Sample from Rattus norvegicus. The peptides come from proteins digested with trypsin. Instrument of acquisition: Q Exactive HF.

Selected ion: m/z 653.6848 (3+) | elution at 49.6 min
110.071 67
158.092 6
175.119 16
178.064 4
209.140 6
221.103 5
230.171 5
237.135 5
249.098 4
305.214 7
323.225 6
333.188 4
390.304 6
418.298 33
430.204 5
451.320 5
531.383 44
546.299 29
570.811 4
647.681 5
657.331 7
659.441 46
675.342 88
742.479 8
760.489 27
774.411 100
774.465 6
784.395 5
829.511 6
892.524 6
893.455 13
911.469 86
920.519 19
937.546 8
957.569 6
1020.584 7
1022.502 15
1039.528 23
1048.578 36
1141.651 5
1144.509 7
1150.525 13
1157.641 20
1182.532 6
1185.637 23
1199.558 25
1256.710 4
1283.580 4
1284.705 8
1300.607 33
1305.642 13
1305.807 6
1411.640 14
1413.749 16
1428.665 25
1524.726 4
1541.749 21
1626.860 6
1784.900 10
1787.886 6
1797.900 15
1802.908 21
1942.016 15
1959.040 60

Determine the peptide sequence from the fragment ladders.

The precursor m/z of 653.6848 at charge 3+ translates to a neutral mass of 1958.033 Da.

Reading the y ions from the C-terminus, with water plus a proton (19.018) as the start:
y1 175.119: +156.101 = R
y3 333.188: +158.069 = a gap that may be A + S, or G + T (this step gives no order)
y5 546.299: +213.111 = a gap that may be G + R, or N + V (this step gives no order)
y6 675.342: +129.043 = E
y7 774.411: +99.069 = V
y8 911.469: +137.058 = H
y9 1039.528: +128.059 = Q
y10 1199.558: +160.030 = C(+57.02)
y11 1300.607: +101.049 = T
y12 1428.665: +128.058 = Q
y13 1541.749: +113.084 = L/I
Step from the final y ion to the whole peptide (MH+): 417.29 = L/I with the terminal +304.21

b ions in order from the N-terminus, measured from a proton (1.007):
b1 418.298: +417.291 = L/I with the terminal +304.21
b2 531.383: +113.085 = L/I
b3 659.441: +128.058 = Q
b4 760.489: +101.048 = T
b5 920.519: +160.030 = C(+57.02)
b6 1048.578: +128.059 = Q
b7 1185.637: +137.059 = H
b8 1284.705: +99.068 = V
b9 1413.749: +129.044 = E
b11 1626.860: +213.111 = a gap that may be G + R, or N + V (this step gives no order)
Subtract the last b ion from the whole peptide (MH+, less water): 314.17 = a gap that this step does not resolve

Partial sequence: [TMTpro]-LLQTC[Carbamidomethyl]QHVE[213.111 Da][158.069 Da]R. L is written for L/I.

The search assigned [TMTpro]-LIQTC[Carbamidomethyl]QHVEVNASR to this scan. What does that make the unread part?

The gap of 213.111 is VN, calculated 213.111.
The gap of 158.069 is AS, calculated 158.069.
The peptide's calculated mass is 1958.033 Da.

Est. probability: 99%
Explained peaks: 774.411 [y7] | 675.342 [y6] | 911.469 [y8] | 110.071 [immonium H] | 1959.040 [parent] | 659.441 [b3] | 531.383 [b2] | 1048.578 [b6] | 1300.607 [y11] | 418.298 [b1] | 546.299 [y5] | 760.489 [b4] | 1199.558 [y10] | 1428.665 [y12] | 1185.637 [b7] | 1039.528 [y9] | 1541.749 [y13] | 1157.641 [a7] | 920.519 [b5] | 1413.749 [b9] | 175.119 [y1] | 1022.502 [y9-NH3] | 1411.640 [y12-NH3] | 893.455 [y8-H2O] | 742.479 [b4-H2O] | 1284.705 [b8] | 1020.584 [a6] | 305.214 [whole tag] | 657.331 [y6-H2O] | 209.140 [int(HV-CO)] | 892.524 [a5] | 158.092 [y1-NH3] | 1626.860 [b11] | 1182.532 [y10-NH3] | 390.304 [a1] | 430.204 [y4-NH3] | 237.135 [int(HV)] | 647.681 [parent-H2O^3] | 1283.580 [y11-NH3] | 1256.710 [a8] | 333.188 [y3] | 1524.726 [y13-NH3]